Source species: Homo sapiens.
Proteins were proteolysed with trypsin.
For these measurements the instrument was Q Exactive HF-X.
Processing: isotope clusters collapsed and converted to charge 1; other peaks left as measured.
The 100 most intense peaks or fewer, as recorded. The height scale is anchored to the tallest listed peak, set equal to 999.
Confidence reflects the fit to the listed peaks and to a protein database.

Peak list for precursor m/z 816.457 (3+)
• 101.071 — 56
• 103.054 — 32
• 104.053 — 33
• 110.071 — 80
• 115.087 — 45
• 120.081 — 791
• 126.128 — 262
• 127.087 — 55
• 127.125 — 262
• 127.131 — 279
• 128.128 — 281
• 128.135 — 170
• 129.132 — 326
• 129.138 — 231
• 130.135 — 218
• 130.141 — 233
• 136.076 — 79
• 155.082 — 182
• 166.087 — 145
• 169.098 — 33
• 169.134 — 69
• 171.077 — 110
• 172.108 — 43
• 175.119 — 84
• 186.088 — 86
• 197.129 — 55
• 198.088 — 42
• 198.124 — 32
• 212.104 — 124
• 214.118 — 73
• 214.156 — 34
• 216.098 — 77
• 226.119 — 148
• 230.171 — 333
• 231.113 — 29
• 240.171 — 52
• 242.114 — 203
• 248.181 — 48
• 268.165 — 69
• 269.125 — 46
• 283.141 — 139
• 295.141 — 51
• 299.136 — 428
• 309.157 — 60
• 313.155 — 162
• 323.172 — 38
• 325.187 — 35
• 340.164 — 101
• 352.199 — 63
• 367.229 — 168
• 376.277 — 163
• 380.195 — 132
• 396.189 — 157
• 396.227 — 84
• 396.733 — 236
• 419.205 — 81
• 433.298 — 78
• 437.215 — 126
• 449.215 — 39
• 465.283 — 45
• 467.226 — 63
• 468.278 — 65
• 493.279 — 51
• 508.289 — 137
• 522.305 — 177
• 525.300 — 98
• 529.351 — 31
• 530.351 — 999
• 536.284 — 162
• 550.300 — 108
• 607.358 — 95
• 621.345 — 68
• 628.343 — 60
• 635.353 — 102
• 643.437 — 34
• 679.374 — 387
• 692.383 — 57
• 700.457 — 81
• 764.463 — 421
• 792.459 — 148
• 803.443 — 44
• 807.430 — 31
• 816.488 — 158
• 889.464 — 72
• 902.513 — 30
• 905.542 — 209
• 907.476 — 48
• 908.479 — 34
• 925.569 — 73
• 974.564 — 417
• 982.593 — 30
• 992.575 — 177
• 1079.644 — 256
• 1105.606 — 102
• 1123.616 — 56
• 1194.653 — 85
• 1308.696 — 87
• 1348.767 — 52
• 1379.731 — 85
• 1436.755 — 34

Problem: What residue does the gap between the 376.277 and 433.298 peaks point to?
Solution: The peaks are 57.021 apart, matching glycine (G) with residue mass 57.021.

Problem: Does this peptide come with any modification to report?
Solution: Yes, report acetylation on the N-terminus and a TMT 6/10/11-plex tag on K27.

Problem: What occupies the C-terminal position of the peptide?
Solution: Lysine, i.e. K.

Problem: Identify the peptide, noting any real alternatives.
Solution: [+42.0106]-AGAGPAPGLPGAGGPVVPGPGAGIPGK[+229.1629]
ID confidence: high
Could also be: nothing close

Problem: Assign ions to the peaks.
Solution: {"530.351": "y3", "299.136": "b4", "230.171": "whole tag", "129.132": "reporter", "128.128": "reporter", "127.131": "reporter", "126.128": "reporter", "127.125": "reporter", "1079.644": "y10", "130.141": "reporter", "129.138": "reporter", "130.135": "reporter", "242.114": "b3", "128.135": "reporter", "376.277": "y1", "396.189": "b5", "226.119": "internal AGP", "283.141": "internal GAGP", "380.195": "internal PGPGA", "437.215": "internal PGAGGP", "212.104": "internal GGP", "171.077": "b2", "340.164": "internal PGAGG", "186.088": "internal GAG", "396.227": "internal PGAGI", "700.457": "y5", "433.298": "y2", "214.118": "a3", "925.569": "y8", "268.165": "internal PGL", "467.226": "b6", "309.157": "internal PGPG", "493.279": "internal PGLPGA", "449.215": "b6-H2O", "323.172": "internal GPAP", "325.187": "internal GLPG", "643.437": "y4", "982.593": "y9"}

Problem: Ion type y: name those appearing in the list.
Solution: y1, y2, y3, y4, y5, y8, y9 and y10.

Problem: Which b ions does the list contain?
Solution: b2, b3, b4, b5 and b6.

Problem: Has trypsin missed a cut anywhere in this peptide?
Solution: No.